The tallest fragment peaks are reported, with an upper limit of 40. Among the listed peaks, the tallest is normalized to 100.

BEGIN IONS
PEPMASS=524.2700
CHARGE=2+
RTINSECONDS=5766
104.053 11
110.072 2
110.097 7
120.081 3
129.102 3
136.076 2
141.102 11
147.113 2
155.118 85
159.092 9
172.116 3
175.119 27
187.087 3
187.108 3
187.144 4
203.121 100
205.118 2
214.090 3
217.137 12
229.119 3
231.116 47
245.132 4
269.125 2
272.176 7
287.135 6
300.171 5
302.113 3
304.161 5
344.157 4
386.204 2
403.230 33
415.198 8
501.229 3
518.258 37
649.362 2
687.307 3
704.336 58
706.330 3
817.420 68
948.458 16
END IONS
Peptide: VMLWDVER
How sure: 0.99
Calculated monoisotopic mass: 1046.5219 Da
Error: +3.4 ppm
Share of listed intensity explained: 77%
Bonds covered: 7 of 7
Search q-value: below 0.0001
Protein match: Ion transport domain-containing protein (CHLRE_10g434600v5, A0A2K3DA34)
Protein positions: 423-430
Measured neutral mass: 1046.525 Da
Order not shown by the fragments: none
Labelled peaks: y(1)+ = 175.119, y(2)+ = 304.161, y(3)+ = 403.230, y(4)+ = 518.258, y(5)+ = 704.336, y(6)+ = 817.420, y(7)+ = 948.458, b(2)+ = 231.116, y(2)-NH3+ = 287.135, y(3)-NH3+ = 386.204, y(4)-NH3+ = 501.229, y(5)-NH3+ = 687.307, y(5)-NH3++ = 344.157, a(2)+ = 203.121, int(ML-CO) = 217.137, int(VE) = 229.119, int(ML) = 245.132, int(LW-CO) = 272.176, int(LW) = 300.171, int(WD) = 302.113, int(LWD) = 415.198, Imm-M = 104.053, Imm-W = 159.092

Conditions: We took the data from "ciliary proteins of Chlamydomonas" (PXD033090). The sample comes from Chlamydomonas reinhardtii. Sample conditions: strain: 21gr (CC-1690, mt+); genotype: wild type; material: cilia. Digestion: trypsin. Instrument = Q Exactive HF; fragmentation = HCD.